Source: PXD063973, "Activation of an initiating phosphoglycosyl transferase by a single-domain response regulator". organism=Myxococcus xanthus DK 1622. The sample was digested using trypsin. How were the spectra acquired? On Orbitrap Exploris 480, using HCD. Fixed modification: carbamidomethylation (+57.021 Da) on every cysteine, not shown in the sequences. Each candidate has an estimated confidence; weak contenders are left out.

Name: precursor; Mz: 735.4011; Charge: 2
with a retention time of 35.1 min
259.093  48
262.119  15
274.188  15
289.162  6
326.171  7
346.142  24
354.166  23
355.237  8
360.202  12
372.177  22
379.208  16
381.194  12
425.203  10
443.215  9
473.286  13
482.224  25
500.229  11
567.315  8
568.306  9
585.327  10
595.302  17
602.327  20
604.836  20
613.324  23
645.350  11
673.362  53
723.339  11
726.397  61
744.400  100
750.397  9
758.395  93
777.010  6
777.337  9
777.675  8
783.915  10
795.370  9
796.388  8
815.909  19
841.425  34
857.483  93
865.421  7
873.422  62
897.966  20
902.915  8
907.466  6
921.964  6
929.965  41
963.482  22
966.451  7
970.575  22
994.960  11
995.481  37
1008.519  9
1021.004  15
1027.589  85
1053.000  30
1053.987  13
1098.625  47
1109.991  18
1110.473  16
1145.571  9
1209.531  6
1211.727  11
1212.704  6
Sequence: EELAGLLAAELANR
Confidence: 0.99
Calculated mass: 1468.7886 Da | Bonds covered: 11 of 13 | Protein's organism: Myxococcus xanthus
Assignments: {"289.16": "y2", "360.20": "y3", "473.29": "y4", "602.33": "y5", "673.36": "y6", "744.40": "y7", "857.48": "y8", "970.58": "y9", "1027.59": "y10", "1098.63": "y11", "1211.73": "y12", "259.09": "b2", "372.18": "b3", "443.22": "b4", "500.23": "b5", "613.32": "b6", "726.40": "b7", "354.17": "b3-H2O", "425.20": "b4-H2O", "482.22": "b5-H2O", "595.30": "b6-H2O", "585.33": "a6", "355.24": "internal LAGL"}
Looks chimeric with: GFGFIAQDDGGADVFCHHTAIQTDGFR/4 at m/z 735.58, with b3 262.12, y3 379.21, y6 723.34, y8 907.47, y10 1145.57